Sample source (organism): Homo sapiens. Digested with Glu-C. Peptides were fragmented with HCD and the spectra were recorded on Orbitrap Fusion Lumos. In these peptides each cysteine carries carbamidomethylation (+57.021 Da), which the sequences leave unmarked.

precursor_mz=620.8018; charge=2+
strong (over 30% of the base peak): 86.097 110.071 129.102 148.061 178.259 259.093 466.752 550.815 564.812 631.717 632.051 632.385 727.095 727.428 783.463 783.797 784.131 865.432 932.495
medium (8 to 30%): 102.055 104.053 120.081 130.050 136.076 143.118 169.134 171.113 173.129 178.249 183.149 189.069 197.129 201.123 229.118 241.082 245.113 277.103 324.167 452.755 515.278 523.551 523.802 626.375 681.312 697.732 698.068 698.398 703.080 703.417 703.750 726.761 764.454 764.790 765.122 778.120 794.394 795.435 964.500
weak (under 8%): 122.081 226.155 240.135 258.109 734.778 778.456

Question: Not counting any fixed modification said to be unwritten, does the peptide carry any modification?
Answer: Nope.

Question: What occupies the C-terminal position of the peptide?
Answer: E = glutamate.

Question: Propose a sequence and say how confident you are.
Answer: VSHWGNIAVEE, probability 99%

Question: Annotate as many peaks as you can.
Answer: 86.097 [immonium L/I]; 102.055 [immonium E]; 110.071 [immonium H]; 130.050 [y(1)-H2O]; 148.061 [y(1)]; 259.093 [y(2)-H2O]; 277.103 [y(2)]; 324.167 [b(3)]; 681.312 [b(6)]; 794.394 [b(7)]; 865.432 [b(8)]; 964.500 [b(9)]

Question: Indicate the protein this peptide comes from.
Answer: Dolichyl-diphosphooligosaccharide--protein glycosyltransferase subunit 1 (RPN1, P04843), residues 236 to 246.

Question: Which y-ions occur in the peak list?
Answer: y1 and y2.

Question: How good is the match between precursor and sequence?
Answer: The computed m/z is 620.8015; the error is therefore +0.5 ppm.

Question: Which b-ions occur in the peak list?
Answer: b3, b6, b7, b8 and b9.